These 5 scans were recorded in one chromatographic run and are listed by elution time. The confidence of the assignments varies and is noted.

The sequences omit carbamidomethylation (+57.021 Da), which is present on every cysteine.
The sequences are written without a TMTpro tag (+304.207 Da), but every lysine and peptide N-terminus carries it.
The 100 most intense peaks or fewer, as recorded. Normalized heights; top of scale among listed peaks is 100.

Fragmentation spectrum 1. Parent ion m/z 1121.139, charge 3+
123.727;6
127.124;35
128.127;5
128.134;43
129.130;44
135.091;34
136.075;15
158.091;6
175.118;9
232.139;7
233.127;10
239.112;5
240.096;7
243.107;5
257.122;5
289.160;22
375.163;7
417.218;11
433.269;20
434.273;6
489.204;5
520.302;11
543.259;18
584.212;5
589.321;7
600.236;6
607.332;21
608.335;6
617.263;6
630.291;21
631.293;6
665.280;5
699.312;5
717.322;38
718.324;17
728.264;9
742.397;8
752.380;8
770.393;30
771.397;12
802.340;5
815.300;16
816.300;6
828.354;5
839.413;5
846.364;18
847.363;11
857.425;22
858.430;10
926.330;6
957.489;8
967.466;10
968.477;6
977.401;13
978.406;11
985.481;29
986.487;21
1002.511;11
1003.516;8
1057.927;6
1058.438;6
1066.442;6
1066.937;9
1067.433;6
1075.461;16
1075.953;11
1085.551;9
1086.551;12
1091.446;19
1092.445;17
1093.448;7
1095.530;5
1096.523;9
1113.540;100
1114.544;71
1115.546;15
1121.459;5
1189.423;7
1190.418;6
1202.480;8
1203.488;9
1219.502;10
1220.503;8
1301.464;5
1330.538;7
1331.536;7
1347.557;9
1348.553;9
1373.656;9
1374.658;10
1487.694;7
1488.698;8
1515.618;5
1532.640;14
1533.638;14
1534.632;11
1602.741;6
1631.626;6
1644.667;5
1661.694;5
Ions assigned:
y1	175.118
y2	232.139
y3	289.160
y4	417.218
y5	584.212
y7	728.264
y8	815.300
y11	1189.423
b1	433.269
b2	520.302
b3	607.332
b4	770.393
b5	857.425
b6	985.481
b7	1113.540
b9	1373.656
b10	1487.694
y1-NH3	158.091
y6-H3PO4	543.259
y7-H3PO4	630.291
y8-H3PO4	717.322
y9-H3PO4	846.364
y9-H2O	926.330
y10-H3PO4	977.401
y10-H3PO4++	489.204
y11-H3PO4	1091.446
y12-H3PO4	1219.502
y13-H3PO4	1347.557
y15-H3PO4	1532.640
b3-H2O	589.321
b4-H2O	752.380
b5-H2O	839.413
b6-H2O	967.466
b7-H2O	1095.530
b7-NH3	1096.523
a4	742.397
a6	957.489
a7	1085.551
internal-NQ	243.107
internal-QQ	257.122
internal-PYN	375.163
internal-PYNNQ	617.263
immonium Y	136.075
reporter	127.124
reporter	128.127
reporter	128.134
reporter	129.130
b1 M+1	434.273
b3 M+1	608.335
y7-H3PO4 M+1	631.293
y8-H3PO4 M+1	718.324
b4 M+1	771.397
y8 M+1	816.300
y9-H3PO4 M+1	847.363
b5 M+1	858.430
b6-H2O M+1	968.477
y10-H3PO4 M+1	978.406
b6 M+1	986.487
a7 M+1	1086.551
y11-H3PO4 M+1	1092.445
y11-H3PO4 M+2	1093.448
b7 M+1	1114.544
b7 M+2	1115.546
y11 M+1	1190.418
y12-H3PO4 M+1	1220.503
y13-H3PO4 M+1	1348.553
b9 M+1	1374.658
b10 M+1	1488.698
y15-H3PO4 M+1	1533.638
y15-H3PO4 M+2	1534.632
Proposed sequence: QSSYSQQPYNNQGQQQNMESSGS[+79.9663]QGGR selected as M+2
Confidence: 0.80
Lower-ranked matches: QSSYSQQPYNNQ[+0.9840]GQQQNMESSGS[+79.9663]QGGR selected as M+1 (0.15)
The 1 Da shift has two readings: isotope or deamidation.
Protein's organism: Homo sapiens

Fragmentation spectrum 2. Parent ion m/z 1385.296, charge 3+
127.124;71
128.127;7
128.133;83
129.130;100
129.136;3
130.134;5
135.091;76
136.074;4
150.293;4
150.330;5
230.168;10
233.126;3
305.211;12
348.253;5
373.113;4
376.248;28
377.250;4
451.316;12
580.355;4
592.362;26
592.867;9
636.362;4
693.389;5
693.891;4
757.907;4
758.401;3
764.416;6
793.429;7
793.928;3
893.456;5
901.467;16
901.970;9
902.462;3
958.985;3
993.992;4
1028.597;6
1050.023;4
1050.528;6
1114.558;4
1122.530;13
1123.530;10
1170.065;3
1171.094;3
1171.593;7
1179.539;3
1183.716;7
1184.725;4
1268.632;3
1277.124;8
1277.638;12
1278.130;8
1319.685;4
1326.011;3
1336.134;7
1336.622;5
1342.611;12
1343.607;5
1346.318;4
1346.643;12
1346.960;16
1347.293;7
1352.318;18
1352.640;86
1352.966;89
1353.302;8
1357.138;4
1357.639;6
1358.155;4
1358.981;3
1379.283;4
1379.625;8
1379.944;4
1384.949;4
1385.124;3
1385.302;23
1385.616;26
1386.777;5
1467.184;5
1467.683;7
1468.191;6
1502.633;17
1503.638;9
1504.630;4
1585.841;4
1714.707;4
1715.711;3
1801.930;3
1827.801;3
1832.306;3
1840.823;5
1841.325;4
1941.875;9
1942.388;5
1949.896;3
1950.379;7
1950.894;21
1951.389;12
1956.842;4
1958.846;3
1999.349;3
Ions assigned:
y1	451.316
y2	580.355
y5	1183.716
y5++	592.362
y7++	693.389
y8++	757.907
y9	1585.841
y9++	793.429
y11	1801.930
y11++	901.467
y12++	958.985
b1	376.248
b3	636.362
b4	764.416
b5	893.456
b7	1122.530
b8	1179.539
b9	1342.611
b10	1502.633
b12	1714.707
b13	1827.801
b14	1956.842
y14-H3PO4++	1050.023
y15-H3PO4++	1114.558
y16-H3PO4++	1171.094
y18-H3PO4++	1277.124
y19-H3PO4++	1357.138
y21-H3PO4++	1467.184
a1	348.253
prec-H3PO4+++	1352.318
prec-NH3+++	1379.283
prec+++	1384.949
internal-CPD	373.113
immonium Y	136.074
intact tag	305.211
reporter	127.124
reporter	128.127
reporter	128.133
reporter	129.130
reporter	129.136
reporter	130.134
b1 M+1	377.250
y5++ M+1	592.867
y7++ M+1	693.891
y8++ M+1	758.401
y9++ M+1	793.928
y11++ M+1	901.970
y14-H3PO4++ M+1	1050.528
b7 M+1	1123.530
y16-H3PO4++ M+1	1171.593
y5 M+1	1184.725
b9 M+1	1343.607
y19-H3PO4++ M+1	1357.639
prec-NH3+++ M+1	1379.625
y21-H3PO4++ M+1	1467.683
y21-H3PO4++ M+2	1468.191
b10 M+1	1503.638
b10 M+2	1504.630
b12 M+1	1715.711
Proposed sequence: APYQENDGYCPDLELS[+79.9663]DSEAESDGNKEK selected as M+1
Confidence: 0.95
PTMs: phosphorylation on S16
Intensity explained: 55%
Protein's organism: Homo sapiens

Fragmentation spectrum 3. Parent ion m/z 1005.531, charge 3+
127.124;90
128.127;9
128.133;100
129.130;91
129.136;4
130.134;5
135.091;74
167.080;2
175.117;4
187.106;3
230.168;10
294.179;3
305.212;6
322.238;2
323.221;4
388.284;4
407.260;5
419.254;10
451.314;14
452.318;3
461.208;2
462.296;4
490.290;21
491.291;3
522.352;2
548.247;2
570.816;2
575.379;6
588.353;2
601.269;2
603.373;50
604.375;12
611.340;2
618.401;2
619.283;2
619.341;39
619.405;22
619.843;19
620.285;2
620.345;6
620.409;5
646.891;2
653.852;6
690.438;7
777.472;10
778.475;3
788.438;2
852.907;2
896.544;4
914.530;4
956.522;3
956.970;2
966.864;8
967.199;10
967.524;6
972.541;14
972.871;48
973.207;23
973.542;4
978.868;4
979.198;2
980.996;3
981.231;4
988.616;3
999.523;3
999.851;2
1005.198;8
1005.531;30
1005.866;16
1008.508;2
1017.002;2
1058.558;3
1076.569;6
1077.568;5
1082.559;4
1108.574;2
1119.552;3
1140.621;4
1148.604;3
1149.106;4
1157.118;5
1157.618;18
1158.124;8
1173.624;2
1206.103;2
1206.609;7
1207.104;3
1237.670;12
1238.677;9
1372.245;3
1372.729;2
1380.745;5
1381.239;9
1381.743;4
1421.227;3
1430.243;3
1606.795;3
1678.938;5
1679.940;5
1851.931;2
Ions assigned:
y1	451.314
y2	522.352
y3	619.405
y4	690.438
y5	777.472
y6	914.530
y8	1140.621
y8++	570.816
y9	1237.670
y9++	619.341
y20++	1206.103
b1	419.254
b2	490.290
b3	603.373
b6	896.544
y10-H3PO4++	653.852
y20-H3PO4++	1157.118
b14-H3PO4	1678.938
a2	462.296
a3	575.379
prec-H3PO4+++	972.541
prec-NH3+++	999.523
prec+++	1005.198
internal-PPV	294.179
internal-LPPV	407.260
internal-PPEH	461.208
intact tag	305.212
reporter	127.124
reporter	128.127
reporter	128.133
reporter	129.130
reporter	129.136
reporter	130.134
y1 M+1	452.318
b2 M+1	491.291
b3 M+1	604.375
y9++ M+1	619.843
y9++ M+2	620.345
y5 M+1	778.475
prec-H3PO4+++ M+1	972.871
prec-H3PO4+++ M+2	973.207
prec-H3PO4+++ M+3	973.542
prec-NH3+++ M+1	999.851
prec+++ M+1	1005.531
prec+++ M+2	1005.866
y20-H3PO4++ M+1	1157.618
y20-H3PO4++ M+2	1158.124
y20++ M+1	1206.609
y20++ M+2	1207.104
y9 M+1	1238.677
b14-H3PO4 M+1	1679.940
Proposed sequence: NALPPVLTTVNGQS[+79.9663]PPEHSAPAK selected as M+1
Confidence: 0.50
Lower-ranked matches: NALPPVLT[+79.9663]TVNGQSPPEHSAPAK selected as M+1 (0.30); NALPPVLTT[+79.9663]VNGQSPPEHSAPAK selected as M+1 (0.15)
Localization is not certain.
Protein's organism: Homo sapiens

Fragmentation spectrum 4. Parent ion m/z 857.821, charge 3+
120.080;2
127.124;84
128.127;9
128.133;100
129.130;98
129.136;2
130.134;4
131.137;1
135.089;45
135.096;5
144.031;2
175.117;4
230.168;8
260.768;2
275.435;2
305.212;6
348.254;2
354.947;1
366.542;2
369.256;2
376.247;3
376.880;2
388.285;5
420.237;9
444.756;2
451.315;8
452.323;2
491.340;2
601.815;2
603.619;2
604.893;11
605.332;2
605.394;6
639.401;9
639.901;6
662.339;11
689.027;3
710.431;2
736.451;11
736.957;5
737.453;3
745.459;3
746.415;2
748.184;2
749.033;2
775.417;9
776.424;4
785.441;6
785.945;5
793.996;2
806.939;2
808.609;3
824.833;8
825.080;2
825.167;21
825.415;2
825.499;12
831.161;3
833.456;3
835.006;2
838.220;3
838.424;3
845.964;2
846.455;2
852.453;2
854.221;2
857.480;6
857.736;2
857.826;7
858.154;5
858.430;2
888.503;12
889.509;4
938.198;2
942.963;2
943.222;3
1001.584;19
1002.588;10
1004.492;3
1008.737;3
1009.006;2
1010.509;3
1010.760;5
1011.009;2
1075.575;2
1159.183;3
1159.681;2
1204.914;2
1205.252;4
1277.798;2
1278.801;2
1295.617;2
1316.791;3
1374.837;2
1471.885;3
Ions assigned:
y1	451.315
y5++	604.893
y8++	785.441
b1	376.247
b5	662.339
b6	775.417
b7	888.503
b8	1001.584
y6-H3PO4	1277.798
y6-H3PO4++	639.401
y7-H3PO4	1374.837
y8-H3PO4++	736.451
a1	348.254
prec-H3PO4+++	824.833
intact tag	305.212
reporter	127.124
reporter	128.127
reporter	128.133
reporter	129.130
reporter	129.136
reporter	130.134
reporter	131.137
y5++ M+1	605.394
y6-H3PO4++ M+1	639.901
y8-H3PO4++ M+1	736.957
y8-H3PO4++ M+2	737.453
b6 M+1	776.424
y8++ M+1	785.945
prec-H3PO4+++ M+1	825.167
prec-H3PO4+++ M+2	825.499
b7 M+1	889.509
b8 M+1	1002.588
y6-H3PO4 M+1	1278.801
Proposed sequence: AGGGDLLLPPS[+79.9663]PKVEK selected as M+1
Confidence: 0.99
PTMs: phosphorylation on S11
Intensity explained: 70%
Protein's organism: Homo sapiens

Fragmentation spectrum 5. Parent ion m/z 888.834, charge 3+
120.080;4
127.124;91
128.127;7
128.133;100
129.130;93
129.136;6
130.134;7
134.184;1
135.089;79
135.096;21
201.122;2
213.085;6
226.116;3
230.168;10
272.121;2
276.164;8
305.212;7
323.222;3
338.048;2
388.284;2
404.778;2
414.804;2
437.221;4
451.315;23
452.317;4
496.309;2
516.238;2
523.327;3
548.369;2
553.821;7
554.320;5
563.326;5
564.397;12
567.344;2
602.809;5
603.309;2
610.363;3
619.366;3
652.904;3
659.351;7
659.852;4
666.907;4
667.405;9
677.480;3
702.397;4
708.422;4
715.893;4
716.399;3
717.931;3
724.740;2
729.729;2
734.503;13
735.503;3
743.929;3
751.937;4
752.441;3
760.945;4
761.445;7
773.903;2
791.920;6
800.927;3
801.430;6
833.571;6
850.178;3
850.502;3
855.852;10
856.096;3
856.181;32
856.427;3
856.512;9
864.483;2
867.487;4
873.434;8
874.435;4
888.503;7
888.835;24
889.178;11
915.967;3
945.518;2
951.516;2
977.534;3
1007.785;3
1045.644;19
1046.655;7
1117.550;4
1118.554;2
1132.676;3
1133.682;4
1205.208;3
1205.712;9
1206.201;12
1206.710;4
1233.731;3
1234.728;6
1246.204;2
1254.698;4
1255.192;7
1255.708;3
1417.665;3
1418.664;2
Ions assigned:
y1	451.315
y2	564.397
y3	677.480
y4	734.503
y5	833.571
y7	1045.644
y7++	523.327
y8	1132.676
y9	1233.731
b2++	404.778
b5++	602.809
b6++	659.351
b7++	715.893
b11++	915.967
b4-H3PO4++	496.309
b5-H3PO4++	553.821
b6-H3PO4++	610.363
b7-H3PO4++	666.907
b9-H3PO4++	760.945
b9-H2O++	800.927
prec-H3PO4+++	855.852
prec+++	888.503
internal-DVG	272.121
intact tag	305.212
reporter	127.124
reporter	128.127
reporter	128.133
reporter	129.130
reporter	129.136
reporter	130.134
y1 M+1	452.317
b5-H3PO4++ M+1	554.320
b5++ M+1	603.309
b6++ M+1	659.852
b7-H3PO4++ M+1	667.405
b7++ M+1	716.399
y4 M+1	735.503
b9-H3PO4++ M+1	761.445
b9-H2O++ M+1	801.430
prec-H3PO4+++ M+1	856.181
prec-H3PO4+++ M+2	856.512
prec+++ M+1	888.835
y7 M+1	1046.655
y8 M+1	1133.682
y9 M+1	1234.728
Proposed sequence: AKNS[+79.9663]DLLTSPDVGLLK selected as M+1
Confidence: 0.99
PTMs: phosphorylation on S4
Intensity explained: 65%

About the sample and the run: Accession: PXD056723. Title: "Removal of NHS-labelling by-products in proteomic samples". Organisms in this study: Homo sapiens and Bos taurus. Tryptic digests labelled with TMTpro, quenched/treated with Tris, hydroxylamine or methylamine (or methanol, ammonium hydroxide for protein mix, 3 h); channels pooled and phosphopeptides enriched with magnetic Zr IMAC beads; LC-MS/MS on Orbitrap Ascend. Conditions of this sample: strain: Expi293; material: cell line tryptic peptides; treatment: pooled quench conditions; extract: phosphopeptide enriched (Zr IMAC); pooled channels: Tris, hydroxylamine, methylamine quench. Peptides were generated by digestion with trypsin. How were the spectra acquired? On Orbitrap Ascend, using HCD.